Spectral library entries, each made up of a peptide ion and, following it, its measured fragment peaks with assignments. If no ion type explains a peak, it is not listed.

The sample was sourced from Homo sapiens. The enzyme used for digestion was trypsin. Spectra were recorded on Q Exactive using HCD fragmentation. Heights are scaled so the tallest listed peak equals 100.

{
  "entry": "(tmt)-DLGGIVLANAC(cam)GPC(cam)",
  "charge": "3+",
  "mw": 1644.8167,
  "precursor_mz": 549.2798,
  "ions": {"133.043": [9, "imm(C(cam))"], "155.081": [13, "int(GP)"], "179.048": [31, "y1"], "185.129": [4, "int(LA)"], "186.087": [10, "int(AN)"], "230.170": [12, "cleaved tag"], "257.124": [8, "int(ANA)"], "276.101": [84, "y2"], "315.112": [6, "y3-H2O"], "333.123": [31, "y3"], "345.198": [13, "b1"], "458.282": [8, "b2"], "493.154": [7, "y4"], "515.302": [15, "b3"], "544.329": [11, "a4"], "564.190": [5, "y5"], "572.325": [85, "b4"], "657.414": [37, "a5"], "685.409": [100, "b5"], "756.486": [8, "a6"], "784.478": [52, "b6"], "897.562": [8, "b7"]}
}
Chance of being right: 99%